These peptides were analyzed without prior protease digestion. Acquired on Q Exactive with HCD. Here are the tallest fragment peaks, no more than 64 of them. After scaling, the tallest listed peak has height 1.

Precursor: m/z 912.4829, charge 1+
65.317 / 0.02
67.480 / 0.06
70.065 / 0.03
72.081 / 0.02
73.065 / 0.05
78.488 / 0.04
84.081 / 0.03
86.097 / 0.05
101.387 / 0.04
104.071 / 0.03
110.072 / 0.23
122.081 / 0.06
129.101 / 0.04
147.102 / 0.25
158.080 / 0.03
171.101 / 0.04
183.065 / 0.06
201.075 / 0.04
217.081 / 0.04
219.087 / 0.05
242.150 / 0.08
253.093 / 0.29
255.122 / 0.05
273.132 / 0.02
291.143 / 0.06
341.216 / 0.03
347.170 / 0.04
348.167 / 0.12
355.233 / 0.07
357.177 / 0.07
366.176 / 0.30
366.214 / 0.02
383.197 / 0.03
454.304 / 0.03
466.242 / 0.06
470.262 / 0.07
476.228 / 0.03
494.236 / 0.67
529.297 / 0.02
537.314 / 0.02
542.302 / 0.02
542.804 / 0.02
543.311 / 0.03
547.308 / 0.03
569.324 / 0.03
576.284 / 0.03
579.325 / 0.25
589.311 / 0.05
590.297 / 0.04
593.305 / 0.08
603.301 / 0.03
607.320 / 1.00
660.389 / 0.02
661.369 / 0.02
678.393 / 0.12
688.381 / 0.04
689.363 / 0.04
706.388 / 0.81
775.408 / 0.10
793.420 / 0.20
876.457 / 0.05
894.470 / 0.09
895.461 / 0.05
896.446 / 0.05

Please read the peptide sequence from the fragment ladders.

Precursor: m/z 912.4829; charge: 1+; neutral mass: 911.476 Da.

b series, reading in from the N-terminus, initial value a proton (1.007):
b2 253.093: +252.086 = tentatively D + H, order unknown
b3 366.176: +113.083 = L/I
b4 494.236: +128.060 = Q
b5 607.320: +113.084 = L/I
b6 706.388: +99.068 = V
b7 793.420: +87.032 = S
Taking water and the last b ion from MH+ leaves 101.05 = T

The steps fix (252.086 Da)LQLVST, where a mass stands for residues that they leave open. L = Leu or Ile.

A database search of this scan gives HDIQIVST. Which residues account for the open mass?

HD accounts for the 252.086 gap (calc. 252.086).
Total: 911.471 Da calculated, 911.476 Da from the precursor.

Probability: 99%
Assigned peaks: 547.308 [y5+], 660.389 [y6+], 253.093 [b2+], 366.176 [b3+], 494.236 [b4+], 607.320 [b5+], 706.388 [b6+], 793.420 [b7+], 529.297 [y5-H2O+], 476.228 [b4-H2O+], 589.311 [b5-H2O+], 590.297 [b5-NH3+], 688.381 [b6-H2O+], 689.363 [b6-NH3+], 466.242 [a4+], 579.325 [a5+], 678.393 [a6+], 894.470 [precursor-H2O+], 242.150 [int. IQ], 341.216 [int. QIV], 355.233 [int. IQI], 357.177 [int. DIQ], 454.304 [int. IQIV], 470.262 [int. DIQI], 72.081 [V immonium], 86.097 [L/I immonium], 110.072 [H immonium]